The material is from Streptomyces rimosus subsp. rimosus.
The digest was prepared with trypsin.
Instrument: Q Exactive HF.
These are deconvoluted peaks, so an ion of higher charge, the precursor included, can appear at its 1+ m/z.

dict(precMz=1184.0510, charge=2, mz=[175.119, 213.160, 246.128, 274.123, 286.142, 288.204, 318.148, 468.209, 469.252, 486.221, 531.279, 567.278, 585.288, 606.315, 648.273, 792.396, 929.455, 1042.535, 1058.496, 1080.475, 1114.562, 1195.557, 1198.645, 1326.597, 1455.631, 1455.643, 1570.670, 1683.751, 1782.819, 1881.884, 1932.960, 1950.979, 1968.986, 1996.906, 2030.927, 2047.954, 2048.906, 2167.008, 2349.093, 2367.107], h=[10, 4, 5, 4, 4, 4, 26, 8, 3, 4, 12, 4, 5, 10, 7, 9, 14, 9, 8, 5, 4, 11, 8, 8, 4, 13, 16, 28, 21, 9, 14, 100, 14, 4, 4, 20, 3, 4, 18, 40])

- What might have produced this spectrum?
  EAGLDVVLDEMHEHWHFFR (almost certain, 99%)

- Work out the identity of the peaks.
  175.119	y1
286.142	int GLD
468.209	b5-18
469.252	y3
486.221	b5
567.278	b6-18
585.288	b6
606.315	y4
792.396	y5
929.455	y6
1058.496	y7
1195.557	y8
1326.597	y9
1455.643	y10
1570.670	y11
1683.751	y12
1782.819	y13
1881.884	y14
1996.906	y15
2167.008	y17
2367.107	precursor

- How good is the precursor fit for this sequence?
  The theoretical value, m/z 1184.0524, yields a relative error of -1.2 ppm.

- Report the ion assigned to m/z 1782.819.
  m/z 1782.819 represents y13, namely the last 13 residues (VLDEMHEHWHFFR), charge 1+.